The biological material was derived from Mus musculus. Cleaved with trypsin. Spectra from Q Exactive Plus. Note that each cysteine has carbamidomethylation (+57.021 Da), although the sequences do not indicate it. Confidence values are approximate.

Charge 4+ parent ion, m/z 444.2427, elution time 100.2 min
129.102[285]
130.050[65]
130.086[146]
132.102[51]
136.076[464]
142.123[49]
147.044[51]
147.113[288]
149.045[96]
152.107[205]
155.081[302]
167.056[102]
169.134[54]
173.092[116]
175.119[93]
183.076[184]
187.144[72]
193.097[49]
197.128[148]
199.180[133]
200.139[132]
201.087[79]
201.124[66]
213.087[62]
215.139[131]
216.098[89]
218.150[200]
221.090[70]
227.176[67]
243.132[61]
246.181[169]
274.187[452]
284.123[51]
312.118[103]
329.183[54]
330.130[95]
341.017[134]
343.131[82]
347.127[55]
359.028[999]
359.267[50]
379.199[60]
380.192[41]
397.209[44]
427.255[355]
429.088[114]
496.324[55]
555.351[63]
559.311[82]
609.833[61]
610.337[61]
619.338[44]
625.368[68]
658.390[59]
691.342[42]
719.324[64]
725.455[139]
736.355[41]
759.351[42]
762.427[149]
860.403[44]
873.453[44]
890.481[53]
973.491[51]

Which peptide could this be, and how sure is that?
EAELLTNLQHEHIVK, very strong

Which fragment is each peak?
{"129.102": "y1-H2O", "130.086": "y1-NH3", "147.113": "y1", "173.092": "a2", "183.076": "b2-H2O", "201.087": "b2", "246.181": "y2", "312.118": "b3-H2O", "329.183": "LTN internal", "330.130": "b3", "359.267": "y3", "380.192": "EHI internal", "427.255": "AELL internal", "496.324": "y4", "559.311": "y9 2+", "609.833": "y10 2+", "610.337": "y10 2+ 13C", "625.368": "y5", "762.427": "y6", "873.453": "y7-NH3", "890.481": "y7"}

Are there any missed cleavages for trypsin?
Missed sites: 0.